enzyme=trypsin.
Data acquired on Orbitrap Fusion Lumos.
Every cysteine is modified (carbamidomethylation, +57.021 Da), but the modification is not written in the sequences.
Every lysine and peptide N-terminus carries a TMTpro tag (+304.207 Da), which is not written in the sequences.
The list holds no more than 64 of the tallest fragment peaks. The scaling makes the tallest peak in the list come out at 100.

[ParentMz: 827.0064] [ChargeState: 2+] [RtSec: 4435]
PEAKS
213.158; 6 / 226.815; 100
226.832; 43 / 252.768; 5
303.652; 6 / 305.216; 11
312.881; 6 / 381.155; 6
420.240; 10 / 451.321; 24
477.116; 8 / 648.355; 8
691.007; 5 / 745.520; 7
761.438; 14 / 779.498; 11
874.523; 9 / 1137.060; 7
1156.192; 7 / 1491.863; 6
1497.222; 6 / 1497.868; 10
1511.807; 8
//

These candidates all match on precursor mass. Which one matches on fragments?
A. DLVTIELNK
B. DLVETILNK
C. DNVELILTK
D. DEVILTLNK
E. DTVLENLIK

D = DEVILTLNK. Matched b and y ions: 2 for A, 3 for B, 2 for C, 6 for D and 2 for E.

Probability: 99%
Annotated peaks:
| m/z | ion |
|---|---|
| 305.216 | cleaved tag |
| 420.240 | b(1) |
| 451.321 | y(1) |
| 648.355 | b(3) |
| 761.438 | b(4) |
| 779.498 | y(4) |
| 874.523 | b(5) |